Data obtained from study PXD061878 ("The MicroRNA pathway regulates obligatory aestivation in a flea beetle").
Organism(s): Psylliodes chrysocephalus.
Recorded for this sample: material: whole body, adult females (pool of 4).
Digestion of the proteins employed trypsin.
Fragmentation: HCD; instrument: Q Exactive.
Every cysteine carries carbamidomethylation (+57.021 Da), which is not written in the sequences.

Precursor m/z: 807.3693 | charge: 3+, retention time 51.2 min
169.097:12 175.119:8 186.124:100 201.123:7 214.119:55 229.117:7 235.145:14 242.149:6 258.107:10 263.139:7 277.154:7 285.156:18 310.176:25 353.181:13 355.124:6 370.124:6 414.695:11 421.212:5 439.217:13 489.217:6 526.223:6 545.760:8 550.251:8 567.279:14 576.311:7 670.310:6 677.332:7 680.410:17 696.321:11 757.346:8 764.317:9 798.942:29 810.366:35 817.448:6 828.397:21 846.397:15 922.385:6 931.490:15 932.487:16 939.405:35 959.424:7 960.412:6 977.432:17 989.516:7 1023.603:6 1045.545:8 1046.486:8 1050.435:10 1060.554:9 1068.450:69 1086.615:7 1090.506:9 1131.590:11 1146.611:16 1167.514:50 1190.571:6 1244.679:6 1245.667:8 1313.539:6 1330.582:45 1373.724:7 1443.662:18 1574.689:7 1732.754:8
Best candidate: NVAGSTSASAMLYVEENEQEYK, 0.99
Mods: none | Calculated mass: 2419.0849 Da | Mass error: +0.5 ppm | Backbone bonds with an ion: 14 of 21 | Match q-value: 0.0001 | From protein: Obscurin (PSYICH_LOCUS8494, A0A9P0GFX6) | Protein positions: 3368-3389 | Protein's organism: Psylliodes chrysocephalus | Neutral mass: 2419.086 Da | Stretches of unproven order: N1-V2, G4-A8, S9-A10, Y21-K22
Fragment annotation: a(2)+ 186.124, y(8)+ 1068.450, b(2)+ 214.119, y(9)+ 1167.514, y(10)+ 1330.582, y(7)+ 939.405, y(6)+ 810.366, y(2)+ 310.176, y(11)+ 1443.662, b(3)+ 285.156, b(11)+ 977.432, b(10)+ 846.397, internal YV-CO 235.145, y(4)+ 567.279, y(3)+ 439.217, y(5)+ 696.321, y(8)-H2O+ 1050.435, internal EQ 258.107, b(12)+ 1090.506, b(9)-H2O+ 757.346, y(4)-NH3+ 550.251, y(14)+ 1732.754, y(12)+ 1574.689, internal LY 277.154, internal YV 263.139, b(11)-H2O+ 959.424, internal VE-CO 201.123, internal VE 229.117, b(11)-NH3+ 960.412, b(8)-H2O+ 670.310, y(10)-NH3+ 1313.539, y(7)-NH3+ 922.385, y(3)-H2O+ 421.212